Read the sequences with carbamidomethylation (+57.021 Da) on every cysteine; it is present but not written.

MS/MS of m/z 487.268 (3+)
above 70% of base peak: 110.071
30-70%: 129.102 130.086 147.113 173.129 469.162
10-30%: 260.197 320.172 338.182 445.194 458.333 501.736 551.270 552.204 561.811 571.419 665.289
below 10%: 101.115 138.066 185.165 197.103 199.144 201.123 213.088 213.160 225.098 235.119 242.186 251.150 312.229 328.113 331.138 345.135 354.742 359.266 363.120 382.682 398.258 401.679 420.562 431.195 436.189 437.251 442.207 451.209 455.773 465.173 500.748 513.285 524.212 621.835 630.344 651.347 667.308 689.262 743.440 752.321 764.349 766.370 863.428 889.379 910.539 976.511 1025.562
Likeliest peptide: SLHPDDSHIVVLK
Match probability: 0.99
Modifications: none | Monoisotopic mass: 1458.7831 Da | Share of listed intensity explained: 77% | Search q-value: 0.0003 | Observed mass: 1458.782 Da | Order taken from the database: S1-L2
Fragment matches: 110.071 imm H, 129.102 y1-H2O, 130.086 y1-NH3, 147.113 y1, 173.129 a2, 185.165 internal IV-CO, 197.103 internal SH-CO, 199.144 internal VV, 201.123 b2, 213.088 internal PD, 213.160 internal IV, 225.098 internal SH, 235.119 internal HP, 242.186 y2-H2O, 251.150 internal LH, 260.197 y2, 312.229 internal IVV, 320.172 b3-H2O, 328.113 internal PDD, 338.182 b3, 354.742 y6^2+, 359.266 y3, 398.258 y7^2+, 420.562 y11^3+, 436.189 b8-H2O^2+, 437.251 internal SHIV, 445.194 b8^2+, 455.773 y8^2+, 458.333 y4, 465.173 internal HPDD, 501.736 b9^2+, 513.285 y9^2+, 551.270 b10^2+, 552.204 internal PDDSH, 561.811 y10^2+, 571.419 y5, 630.344 y11^2+, 665.289 b6, 752.321 b7, 889.379 b8, 910.539 y8, 1025.562 y9

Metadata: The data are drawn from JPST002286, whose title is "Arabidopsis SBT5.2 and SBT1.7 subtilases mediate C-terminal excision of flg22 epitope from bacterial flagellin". The study sought Arabidopsis apoplastic proteases that cleave bacterial flagellin at the C-terminus of the flg22 epitope. Proteins secreted into submerged culture medium were separated by native two-dimensional electrophoresis, active gel pieces were found with a fluorescence-quenching substrate and identified by in-gel digestion proteomics. Flagellin digests made with medium from wild-type and subtilase mutant plants were compared, and the leaf apoplast proteome was compared with the submerged culture medium proteome. The sample: organism: Arabidopsis thaliana; strain: Columbia; material: native 2D gel piece of submerged culture medium; genotype: wild type; medium: B5 liquid medium with 1% sucrose; extract: in-gel Lys-C/trypsin digest. Enzymatic digestion was performed using trypsin. Spectra were acquired by HCD fragmentation; the instrument was Q Exactive.